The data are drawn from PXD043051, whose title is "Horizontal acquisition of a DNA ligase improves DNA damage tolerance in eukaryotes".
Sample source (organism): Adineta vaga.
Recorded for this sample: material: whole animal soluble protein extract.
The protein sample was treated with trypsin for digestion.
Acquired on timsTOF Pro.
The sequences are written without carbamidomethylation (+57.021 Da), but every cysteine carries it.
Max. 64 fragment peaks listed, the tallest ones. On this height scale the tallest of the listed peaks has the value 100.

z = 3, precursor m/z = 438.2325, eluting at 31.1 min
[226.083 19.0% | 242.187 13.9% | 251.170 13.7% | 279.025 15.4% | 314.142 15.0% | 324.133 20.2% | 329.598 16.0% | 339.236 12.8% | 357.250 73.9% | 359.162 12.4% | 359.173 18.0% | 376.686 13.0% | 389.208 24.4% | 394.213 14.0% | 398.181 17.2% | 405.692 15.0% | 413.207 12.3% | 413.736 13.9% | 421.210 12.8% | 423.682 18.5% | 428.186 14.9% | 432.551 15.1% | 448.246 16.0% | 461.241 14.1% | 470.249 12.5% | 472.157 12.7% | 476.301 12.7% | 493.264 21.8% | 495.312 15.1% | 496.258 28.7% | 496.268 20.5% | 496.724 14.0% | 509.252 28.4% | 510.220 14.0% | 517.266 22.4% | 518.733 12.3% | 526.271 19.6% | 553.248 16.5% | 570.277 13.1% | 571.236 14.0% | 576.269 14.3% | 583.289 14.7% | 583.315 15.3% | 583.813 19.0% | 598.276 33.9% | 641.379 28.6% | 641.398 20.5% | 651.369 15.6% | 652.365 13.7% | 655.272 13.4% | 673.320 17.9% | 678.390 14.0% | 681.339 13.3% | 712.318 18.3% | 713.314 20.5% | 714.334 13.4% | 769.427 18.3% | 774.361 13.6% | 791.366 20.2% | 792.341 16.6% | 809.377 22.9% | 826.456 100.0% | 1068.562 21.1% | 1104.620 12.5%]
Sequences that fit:
- FPNQGQFHPLK, probability 99%
Elemental formula: C62H89N17O15
Monoisotopic mass: 1311.6724 Da
Intensity explained: 33%
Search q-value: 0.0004
Observed mass: 1311.676 Da
Stretches of unproven order: F7-H8, P9-K11
Identified fragments: 242.187 (y2-H2O), 357.250 (y3), 359.173 (b3), 389.208 (y10 3+), 413.736 (y7 2+), 432.551 (p-NH3 3+), 476.301 (y4-H2O), 518.733 (b9-NH3 2+), 526.271 (y9-NH3 2+), 583.315 (y10 2+), 583.813 (y10 2+ 13C), 641.379 (y5), 769.427 (y6), 826.456 (y7), 1068.562 (y9)